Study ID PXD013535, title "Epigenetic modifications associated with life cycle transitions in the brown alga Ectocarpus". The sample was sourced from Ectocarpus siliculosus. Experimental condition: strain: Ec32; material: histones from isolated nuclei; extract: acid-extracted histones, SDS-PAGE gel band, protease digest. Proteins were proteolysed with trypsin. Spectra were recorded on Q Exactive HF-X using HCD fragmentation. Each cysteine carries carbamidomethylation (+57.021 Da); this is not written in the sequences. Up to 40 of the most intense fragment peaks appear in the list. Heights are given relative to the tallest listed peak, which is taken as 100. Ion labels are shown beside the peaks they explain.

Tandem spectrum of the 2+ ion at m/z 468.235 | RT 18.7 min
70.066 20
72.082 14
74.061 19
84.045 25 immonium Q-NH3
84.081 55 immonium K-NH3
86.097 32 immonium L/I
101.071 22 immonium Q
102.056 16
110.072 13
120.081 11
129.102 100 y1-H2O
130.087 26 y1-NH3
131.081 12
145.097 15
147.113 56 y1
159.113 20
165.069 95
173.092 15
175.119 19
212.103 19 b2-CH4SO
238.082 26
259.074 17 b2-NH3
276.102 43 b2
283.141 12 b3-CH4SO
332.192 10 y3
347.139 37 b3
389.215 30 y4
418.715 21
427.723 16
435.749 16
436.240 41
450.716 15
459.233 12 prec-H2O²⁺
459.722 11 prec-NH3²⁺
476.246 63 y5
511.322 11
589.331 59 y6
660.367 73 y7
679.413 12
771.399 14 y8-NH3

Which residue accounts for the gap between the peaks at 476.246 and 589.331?
The difference is 113.085, which corresponds to leucine or isoleucine (L/I), residue mass 113.084.

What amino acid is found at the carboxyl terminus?
Lysine, symbol K.

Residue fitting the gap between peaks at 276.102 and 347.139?
Difference 71.037, in line with alanine (A) (residue mass 71.037).

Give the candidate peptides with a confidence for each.
- M[Oxidation]QALSGGQK [firm, 99%]

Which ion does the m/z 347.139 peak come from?
For m/z 347.139, the assignment is b3: the first 3 residues (MQA), charge 1+.

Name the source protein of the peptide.
Elongation factor 3 (Esi_0003_0273, D7FW62), residues 893 to 901.

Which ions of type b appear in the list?
b2 and b3.

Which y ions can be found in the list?
y1, y3, y4, y5, y6 and y7.